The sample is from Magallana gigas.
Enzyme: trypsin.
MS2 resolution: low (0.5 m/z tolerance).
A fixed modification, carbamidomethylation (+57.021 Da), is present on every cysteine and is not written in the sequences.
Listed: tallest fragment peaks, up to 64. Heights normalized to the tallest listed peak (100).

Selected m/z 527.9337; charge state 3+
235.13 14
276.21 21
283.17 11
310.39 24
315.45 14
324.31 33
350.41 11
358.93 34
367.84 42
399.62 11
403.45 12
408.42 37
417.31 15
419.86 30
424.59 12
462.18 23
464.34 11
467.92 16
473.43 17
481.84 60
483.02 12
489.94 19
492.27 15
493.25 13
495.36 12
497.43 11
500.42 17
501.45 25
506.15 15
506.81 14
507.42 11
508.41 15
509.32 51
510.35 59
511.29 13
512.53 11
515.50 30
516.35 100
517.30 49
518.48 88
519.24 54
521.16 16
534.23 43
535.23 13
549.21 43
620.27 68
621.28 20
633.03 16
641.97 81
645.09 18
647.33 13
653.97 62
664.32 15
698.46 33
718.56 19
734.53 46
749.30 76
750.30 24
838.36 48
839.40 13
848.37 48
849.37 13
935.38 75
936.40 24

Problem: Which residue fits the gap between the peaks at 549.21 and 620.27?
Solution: With a residue mass of 71.04, alanine (A) matches the gap of 71.06.

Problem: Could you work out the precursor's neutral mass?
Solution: Neutral mass: 1580.779 Da; formula: (m/z − 1.00728) × 3.

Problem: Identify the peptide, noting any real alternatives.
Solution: NGKPHISVEASGEEK
Est. probability: 0.99

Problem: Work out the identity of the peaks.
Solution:
* 276.21 = y2
* 324.31 = b6^2
* 367.84 = b7^2
* 417.31 = b8^2
* 424.59 = y8^2
* 462.18 = y4
* 481.84 = b9^2
* 508.41 = b10-H2O^2
* 534.23 = b5
* 535.23 = b5 13C
* 549.21 = y5
* 620.27 = y6
* 621.28 = y6 13C
* 641.97 = y12^2
* 647.33 = b6
* 653.97 = b13^2
* 718.56 = b14^2
* 734.53 = y14^2
* 749.30 = y7
* 750.30 = y7 13C
* 848.37 = y8
* 849.37 = y8 13C
* 935.38 = y9
* 936.40 = y9 13C

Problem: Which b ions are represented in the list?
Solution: b5, b6, b7, b8, b9, b13 and b14.

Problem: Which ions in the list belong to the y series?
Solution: y2, y4, y5, y6, y7, y8, y9, y12 and y14.

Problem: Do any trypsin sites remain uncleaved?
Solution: No missed cleavages.

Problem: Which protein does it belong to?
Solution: Endoplasmic reticulum chaperone BIP (GRP78, Q75W49), residues 129 to 143.